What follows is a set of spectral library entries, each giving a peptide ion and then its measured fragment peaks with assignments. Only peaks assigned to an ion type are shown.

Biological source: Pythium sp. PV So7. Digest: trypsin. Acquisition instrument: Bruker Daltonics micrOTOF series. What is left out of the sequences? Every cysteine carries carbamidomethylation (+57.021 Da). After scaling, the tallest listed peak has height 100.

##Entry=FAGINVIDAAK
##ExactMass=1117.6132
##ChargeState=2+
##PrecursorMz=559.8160
|n|Ion m/z|int|ion|
|---|---|---|---|
|1|404.219|15.0|y4|
|2|442.243|4.8|y9-NH3++|
|3|517.294|29.5|y5|
|4|584.308|8.0|b6-H2O|
|5|616.354|17.3|y6|
|6|713.383|4.7|y7-NH3|
|7|730.405|79.0|y7|
|8|843.485|11.1|y8|
|9|883.495|3.1|y9-NH3|
|10|900.514|100.0|y9|
|11|971.541|49.2|y10|
Estimated probability: 0.99